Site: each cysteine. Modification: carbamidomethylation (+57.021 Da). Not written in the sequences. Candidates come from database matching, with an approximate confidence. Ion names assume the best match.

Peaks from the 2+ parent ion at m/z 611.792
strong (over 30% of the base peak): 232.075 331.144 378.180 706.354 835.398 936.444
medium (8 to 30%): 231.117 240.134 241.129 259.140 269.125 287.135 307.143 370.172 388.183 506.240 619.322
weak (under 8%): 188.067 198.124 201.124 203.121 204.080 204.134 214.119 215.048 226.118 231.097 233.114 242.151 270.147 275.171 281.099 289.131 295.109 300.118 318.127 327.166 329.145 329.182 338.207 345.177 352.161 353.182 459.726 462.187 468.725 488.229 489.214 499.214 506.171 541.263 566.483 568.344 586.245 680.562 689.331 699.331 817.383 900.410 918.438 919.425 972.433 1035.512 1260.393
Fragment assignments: 188.067 is b2, 201.124 is internal-VT, 204.080 is internal-AC-CO, 231.097 is internal-TE, 232.075 is internal-AC, 242.151 is internal-IQ, 259.140 is a3, 269.125 is b3-H2O, 287.135 is b3, 289.131 is y2-H2O, 300.118 is internal-TES-H2O, 307.143 is y2, 318.127 is internal-TES, 329.182 is internal-SIQ, 370.172 is b4-H2O, 378.180 is y3, 388.183 is b4, 459.726 is y8-H2O^2+, 468.725 is y8^2+, 488.229 is y4-H2O, 489.214 is y4-NH3, 499.214 is b5-H2O, 506.240 is y4, 586.245 is b6-H2O, 619.322 is y5, 689.331 is y6-NH3, 699.331 is b7-H2O, 706.354 is y6, 817.383 is y7-H2O, 835.398 is y7, 918.438 is y8-H2O, 919.425 is y8-NH3, 936.444 is y8, 1035.512 is y9
First choice: [+43.0058]-GSVTESIQACK [0.50]; or [+43.0058]-GSVTESLQACK [0.50]
Precursor neutral mass: 1221.569 Da

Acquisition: The sample analysed here came from Homo sapiens. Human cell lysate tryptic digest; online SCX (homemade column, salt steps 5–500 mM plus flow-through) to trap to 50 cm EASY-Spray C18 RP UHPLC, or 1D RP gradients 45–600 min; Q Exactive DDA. Conditions of this sample: run type: fraction series; material: cell lysate tryptic digest; method: 2D SCX-RP UHPLC-MS/MS, long gradients; fraction: SCX flow-through. The experiment used HCD for fragmentation.